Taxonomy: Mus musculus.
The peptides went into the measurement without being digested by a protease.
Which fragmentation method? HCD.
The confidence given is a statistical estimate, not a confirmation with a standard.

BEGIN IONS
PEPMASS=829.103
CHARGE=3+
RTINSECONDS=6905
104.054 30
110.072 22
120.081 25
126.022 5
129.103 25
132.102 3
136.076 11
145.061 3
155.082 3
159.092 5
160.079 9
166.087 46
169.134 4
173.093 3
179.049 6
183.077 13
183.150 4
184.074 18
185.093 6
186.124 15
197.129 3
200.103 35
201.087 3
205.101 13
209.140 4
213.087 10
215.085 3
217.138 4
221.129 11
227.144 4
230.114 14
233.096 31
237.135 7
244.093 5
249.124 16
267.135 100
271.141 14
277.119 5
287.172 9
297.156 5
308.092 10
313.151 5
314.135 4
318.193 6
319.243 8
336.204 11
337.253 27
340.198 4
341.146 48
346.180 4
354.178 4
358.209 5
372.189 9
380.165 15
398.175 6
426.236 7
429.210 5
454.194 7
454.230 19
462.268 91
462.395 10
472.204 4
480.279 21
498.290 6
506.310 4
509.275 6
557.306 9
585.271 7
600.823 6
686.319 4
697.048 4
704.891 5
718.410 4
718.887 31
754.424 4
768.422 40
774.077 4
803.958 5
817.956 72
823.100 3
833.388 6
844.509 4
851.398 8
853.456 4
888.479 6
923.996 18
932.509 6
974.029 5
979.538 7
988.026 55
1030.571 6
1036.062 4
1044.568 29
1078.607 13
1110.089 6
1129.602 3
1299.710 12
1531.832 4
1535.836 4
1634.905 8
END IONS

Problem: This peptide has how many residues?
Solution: The peptide has 23 residues.

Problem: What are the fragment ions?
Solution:
166.09,y1
267.14,y2
398.18,y3
851.40,y7
200.10,b2
271.14,b3
372.19,b4
429.21,b5
557.31,b6
853.46,b9
1129.60,b11
600.82,b12²⁺
1299.71,b13
718.89,b14²⁺
1535.84,b15
768.42,b15²⁺
1634.91,b16
817.96,b16²⁺
924.00,b18²⁺
988.03,b19²⁺
1044.57,b20²⁺
1110.09,b21²⁺
249.12,y2-H2O
380.17,y3-H2O
833.39,y7-H2O
183.08,b2-NH3
354.18,b4-H2O
1036.06,b20-NH3²⁺
823.10,prec-H2O³⁺
155.08,internal-AT-H2O
169.13,internal-VP-CO
173.09,internal-AT
185.09,internal-PD-CO
186.12,internal-GK
197.13,internal-VP
205.10,internal-MT-CO
209.14,internal-VH-CO
213.09,internal-PD
215.09,internal-MT-H2O
230.11,internal-ATG
233.10,internal-MT
237.14,internal-VH
244.09,internal-DQ
287.17,internal-TGK
297.16,internal-PAQ
336.20,internal-VHV
341.15,internal-PDQ
346.18,internal-LMT
358.21,internal-ATGK
454.23,internal-PDQL
585.27,internal-PDQLM
686.32,internal-PDQLMT
104.05,immonium M
110.07,immonium H
120.08,immonium F
136.08,immonium Y

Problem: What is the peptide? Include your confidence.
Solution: AQATGKPAQYIAVHVVPDQLMTF (almost certain)

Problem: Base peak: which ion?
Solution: mz=267.135; ion=y2; description=the last 2 residues (TF), charge 1+

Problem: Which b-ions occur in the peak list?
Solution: b2, b3, b4, b5, b6, b9, b11, b12, b13, b14, b15, b16, b18, b19, b20 and b21.

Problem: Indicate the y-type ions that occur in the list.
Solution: y1, y2, y3 and y7.

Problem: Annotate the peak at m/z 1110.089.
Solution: Ion: b21²⁺. m/z: 1110.089. Corresponds to the first 21 residues (AQATGKPAQYIAVHVVPDQLM), charge 2+.